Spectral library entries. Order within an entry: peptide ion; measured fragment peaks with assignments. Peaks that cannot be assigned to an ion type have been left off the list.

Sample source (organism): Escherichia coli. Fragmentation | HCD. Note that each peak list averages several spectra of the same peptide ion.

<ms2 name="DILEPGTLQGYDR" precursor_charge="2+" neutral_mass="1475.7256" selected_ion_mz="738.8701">
<peaks>
  <Peak mz="101.071" intensity="63" assignment="immonium Q"/>
  <Peak mz="102.055" intensity="44" assignment="immonium E"/>
  <Peak mz="112.087" intensity="36" assignment="immonium R-NH3"/>
  <Peak mz="136.076" intensity="189" assignment="immonium Y"/>
  <Peak mz="155.082" intensity="63" assignment="internal-PG"/>
  <Peak mz="158.093" intensity="45" assignment="y1-NH3"/>
  <Peak mz="175.119" intensity="369" assignment="y1"/>
  <Peak mz="187.145" intensity="44" assignment="internal-TL-CO"/>
  <Peak mz="197.129" intensity="58" assignment="internal-TL-H2O"/>
  <Peak mz="199.181" intensity="90" assignment="internal-IL-CO"/>
  <Peak mz="201.124" intensity="85" assignment="a2"/>
  <Peak mz="215.139" intensity="91" assignment="internal-TL"/>
  <Peak mz="227.176" intensity="62" assignment="internal-IL"/>
  <Peak mz="238.120" intensity="36" assignment="internal-PGT-H2O"/>
  <Peak mz="242.151" intensity="40" assignment="internal-LQ"/>
  <Peak mz="243.134" intensity="103" assignment="internal-LE"/>
  <Peak mz="256.130" intensity="75" assignment="internal-PGT"/>
  <Peak mz="349.152" intensity="47" assignment="internal-QGY"/>
  <Peak mz="497.273" intensity="40" assignment="internal-PGTLQ"/>
  <Peak mz="503.753" intensity="48" assignment="y9++"/>
  <Peak mz="510.231" intensity="107" assignment="y4"/>
  <Peak mz="621.263" intensity="45" assignment="y5-NH3"/>
  <Peak mz="638.291" intensity="102" assignment="y5"/>
  <Peak mz="751.374" intensity="63" assignment="y6"/>
  <Peak mz="852.421" intensity="54" assignment="y7"/>
  <Peak mz="909.445" intensity="114" assignment="y8"/>
  <Peak mz="988.487" intensity="48" assignment="y9-H2O"/>
  <Peak mz="989.476" intensity="72" assignment="y9-NH3"/>
  <Peak mz="1006.495" intensity="1000" assignment="y9"/>
  <Peak mz="1117.535" intensity="51" assignment="y10-H2O"/>
  <Peak mz="1135.538" intensity="142" assignment="y10"/>
  <Peak mz="1248.621" intensity="72" assignment="y11"/>
</peaks>
</ms2>
Confidence in the match: near certain, 99%

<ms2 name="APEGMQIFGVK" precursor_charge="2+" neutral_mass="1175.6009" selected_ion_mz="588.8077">
<peaks>
  <Peak mz="84.045" intensity="210" assignment="immonium E-H2O"/>
  <Peak mz="84.081" intensity="195" assignment="immonium K-NH3"/>
  <Peak mz="86.097" intensity="1000" assignment="immonium L/I"/>
  <Peak mz="101.071" intensity="175" assignment="immonium Q"/>
  <Peak mz="102.055" intensity="148" assignment="immonium E"/>
  <Peak mz="104.053" intensity="322" assignment="immonium M"/>
  <Peak mz="120.081" intensity="283" assignment="immonium F"/>
  <Peak mz="129.102" intensity="268" assignment="y1-H2O"/>
  <Peak mz="130.086" intensity="197" assignment="y1-NH3"/>
  <Peak mz="141.102" intensity="620" assignment="a2"/>
  <Peak mz="147.113" intensity="357" assignment="y1"/>
  <Peak mz="169.097" intensity="420" assignment="b2"/>
  <Peak mz="284.124" intensity="142" assignment="internal-PEG"/>
  <Peak mz="303.202" intensity="185" assignment="y3"/>
  <Peak mz="450.271" intensity="263" assignment="y4"/>
  <Peak mz="553.288" intensity="193" assignment="y10++"/>
  <Peak mz="563.354" intensity="110" assignment="y5"/>
  <Peak mz="691.414" intensity="100" assignment="y6"/>
  <Peak mz="879.474" intensity="432" assignment="y8"/>
  <Peak mz="1008.518" intensity="319" assignment="y9"/>
</peaks>
</ms2>
Confidence in the match: near certain, 99%

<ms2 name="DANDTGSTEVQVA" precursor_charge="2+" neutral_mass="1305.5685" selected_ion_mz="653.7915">
<peaks>
  <Peak mz="101.071" intensity="608" assignment="immonium Q"/>
  <Peak mz="102.055" intensity="440" assignment="immonium E"/>
  <Peak mz="159.076" intensity="395" assignment="a2"/>
  <Peak mz="187.071" intensity="430" assignment="b2"/>
  <Peak mz="189.123" intensity="1000" assignment="y2"/>
  <Peak mz="299.171" intensity="308" assignment="y3-H2O"/>
  <Peak mz="301.114" intensity="187" assignment="b3"/>
  <Peak mz="416.140" intensity="194" assignment="b4"/>
  <Peak mz="517.188" intensity="319" assignment="b5"/>
  <Peak mz="744.277" intensity="152" assignment="b8-H2O"/>
  <Peak mz="873.319" intensity="522" assignment="b9-H2O"/>
  <Peak mz="874.311" intensity="329" assignment="b9-NH3"/>
  <Peak mz="891.325" intensity="472" assignment="b9"/>
  <Peak mz="972.393" intensity="172" assignment="b10-H2O"/>
  <Peak mz="990.392" intensity="147" assignment="b10"/>
</peaks>
</ms2>
Confidence in the match: near certain, 99%